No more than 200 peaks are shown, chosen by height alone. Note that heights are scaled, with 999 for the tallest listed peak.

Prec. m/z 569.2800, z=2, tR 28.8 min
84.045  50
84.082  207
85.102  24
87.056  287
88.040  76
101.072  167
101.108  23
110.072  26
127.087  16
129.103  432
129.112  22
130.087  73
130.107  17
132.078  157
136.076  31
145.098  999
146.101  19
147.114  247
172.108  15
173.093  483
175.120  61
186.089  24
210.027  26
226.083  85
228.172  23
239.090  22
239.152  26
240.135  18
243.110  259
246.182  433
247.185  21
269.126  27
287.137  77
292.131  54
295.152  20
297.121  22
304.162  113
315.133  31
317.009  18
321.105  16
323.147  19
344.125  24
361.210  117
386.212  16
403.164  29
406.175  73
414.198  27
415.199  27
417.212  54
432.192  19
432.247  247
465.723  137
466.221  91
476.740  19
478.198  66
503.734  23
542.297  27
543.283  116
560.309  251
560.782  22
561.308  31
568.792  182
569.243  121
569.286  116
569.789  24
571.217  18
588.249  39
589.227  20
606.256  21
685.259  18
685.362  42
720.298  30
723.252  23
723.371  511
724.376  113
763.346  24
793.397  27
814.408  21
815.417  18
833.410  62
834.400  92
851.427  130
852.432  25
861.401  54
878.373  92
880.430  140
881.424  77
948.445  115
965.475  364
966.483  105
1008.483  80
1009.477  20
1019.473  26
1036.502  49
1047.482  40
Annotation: 147.11 y1 +K, 246.18 y2 +V, 361.21 y3 +D, 432.25 y4 +A, 560.31 y5 +Q, 723.37 y6 +Y, 851.43 y7 +Q, 965.48 y8 +N, 1036.50 y9 +A, 173.09 b2 +TA, 287.14 b3 +N, 129.10 y1-H2O, 130.09 y1-NH3, 228.17 y2-H2O, 542.30 y5-H2O, 543.28 y5-NH3, 834.40 y7-NH3, 417.21 y7-H2O^2, 948.45 y8-NH3, 269.13 b3-H2O, 145.10 a2, 569.29 p^2, 186.09 int AN, 243.11 int NQ, 292.13 int QY, 315.13 int QAD, 406.18 int NQY, 414.20 int QADV, 478.20 int YQAD, 84.05 Q-NH3 immonium, 84.08 K-NH3 immonium, 87.06 N immonium, 88.04 D immonium, 101.07 Q immonium, 101.11 K immonium, 136.08 Y immonium, 130.11 y1-H2O isotope, 146.10 a2 isotope, 247.19 y2 isotope, 561.31 y5 isotope, 569.79 p^2 isotope, 724.38 y6 isotope, 852.43 y7 isotope, 966.48 y8 isotope
Proposed peptide: TANQYQADVK
Probability: 0.99
Modifications: none
Molecular formula: C48H76N14O18
Calculated mass: 1136.5462 Da
Share of listed intensity explained: 74%
Precursor neutral mass: 1136.545 Da
Residues the ladder does not order: none

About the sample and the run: Protease used: trypsin. The instrument used was Q Exactive.